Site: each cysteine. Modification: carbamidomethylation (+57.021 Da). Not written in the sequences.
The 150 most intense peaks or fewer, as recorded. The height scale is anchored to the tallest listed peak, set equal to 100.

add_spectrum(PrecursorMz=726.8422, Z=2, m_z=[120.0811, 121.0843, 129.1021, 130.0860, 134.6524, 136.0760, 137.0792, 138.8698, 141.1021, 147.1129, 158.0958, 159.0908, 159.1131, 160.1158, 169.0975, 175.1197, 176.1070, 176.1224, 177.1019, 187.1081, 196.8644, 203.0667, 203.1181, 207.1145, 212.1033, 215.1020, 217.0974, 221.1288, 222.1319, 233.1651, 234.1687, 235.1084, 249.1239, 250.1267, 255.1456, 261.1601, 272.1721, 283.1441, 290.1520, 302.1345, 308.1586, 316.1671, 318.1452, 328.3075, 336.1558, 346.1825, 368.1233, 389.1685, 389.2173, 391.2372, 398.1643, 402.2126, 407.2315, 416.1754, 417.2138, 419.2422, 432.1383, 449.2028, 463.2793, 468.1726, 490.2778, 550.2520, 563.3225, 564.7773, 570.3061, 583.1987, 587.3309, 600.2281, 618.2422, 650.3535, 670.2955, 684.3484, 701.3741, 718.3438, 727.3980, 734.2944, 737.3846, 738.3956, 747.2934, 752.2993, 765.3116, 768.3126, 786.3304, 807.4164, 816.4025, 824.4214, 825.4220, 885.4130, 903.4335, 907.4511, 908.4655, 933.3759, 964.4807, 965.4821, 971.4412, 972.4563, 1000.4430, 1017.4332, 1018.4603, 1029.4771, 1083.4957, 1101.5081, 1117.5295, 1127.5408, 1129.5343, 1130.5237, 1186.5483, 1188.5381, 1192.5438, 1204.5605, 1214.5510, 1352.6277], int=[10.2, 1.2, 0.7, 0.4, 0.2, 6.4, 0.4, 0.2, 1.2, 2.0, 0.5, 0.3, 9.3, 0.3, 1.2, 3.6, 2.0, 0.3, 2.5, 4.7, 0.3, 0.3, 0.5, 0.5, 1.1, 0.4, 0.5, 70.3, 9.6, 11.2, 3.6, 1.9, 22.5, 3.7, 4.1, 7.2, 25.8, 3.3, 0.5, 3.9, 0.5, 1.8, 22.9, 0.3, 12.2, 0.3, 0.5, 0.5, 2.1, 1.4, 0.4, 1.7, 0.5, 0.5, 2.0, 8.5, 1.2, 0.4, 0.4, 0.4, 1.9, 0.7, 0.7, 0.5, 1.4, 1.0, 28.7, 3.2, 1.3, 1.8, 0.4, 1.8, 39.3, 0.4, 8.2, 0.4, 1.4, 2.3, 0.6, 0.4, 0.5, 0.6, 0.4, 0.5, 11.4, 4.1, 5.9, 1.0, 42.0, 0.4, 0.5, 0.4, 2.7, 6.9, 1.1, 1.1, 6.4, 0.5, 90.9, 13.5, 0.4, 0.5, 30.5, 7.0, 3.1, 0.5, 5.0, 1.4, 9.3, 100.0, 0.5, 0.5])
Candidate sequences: {"TFSVDSDNPAFPR": "near certain, 99%"}
Modified residues: none
Theoretical neutral mass: 1451.6681 Da
Matched intensity: 81%
Backbone bonds with an ion: 11 of 12
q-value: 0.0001
Stretches of unproven order: T1-F2
Ions assigned: 175.1197 y1, 272.1721 y2, 419.2422 y3, 490.2778 y4, 587.3309 y5, 701.3741 y6, 816.4025 y7, 903.4335 y8, 1018.4603 y9, 1117.5295 y10, 1204.5605 y11, 249.1239 b2, 336.1558 b3, 550.2520 b5, 255.1456 y2-NH3, 402.2126 y3-NH3, 570.3061 y5-NH3, 684.3484 y6-NH3, 1000.4430 y9-H2O, 1186.5483 y11-H2O, 318.1452 b3-H2O, 417.2138 b4-H2O, 734.2944 b7-H2O, 221.1288 a2, 308.1586 a3, 141.1021 int. PA-CO, 159.1131 int. SV-CO, 169.0975 int. PA, 187.1081 int. SV, 203.0667 int. DS, 207.1145 int. FS-CO, 212.1033 int. NP, 215.1020 int. VD, 217.0974 int. FS-H2O, 235.1084 int. FS, 302.1345 int. SVD, 316.1671 int. PAF, 389.1685 int. SVDS, 398.1643 int. DNPA, 432.1383 int. DSDN, 449.2028 int. FSVD, 120.0811 immonium F, 121.0843 immonium F 13C, 160.1158 int. SV-CO 13C, 176.1224 y1 13C, 222.1319 a2 13C, 250.1267 b2 13C

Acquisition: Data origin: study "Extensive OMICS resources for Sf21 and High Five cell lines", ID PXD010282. The study covers Spodoptera frugiperda and Trichoplusia ni. Experimental condition: strain: High Five; material: cells; extract: tryptic peptides, high pH reversed-phase prefractionated; method: MaxQuant Andromeda peak list, HCD FTMS. Enzymatic digestion was performed using trypsin. Processing: isotope clusters collapsed and converted to charge 1; other peaks left as measured.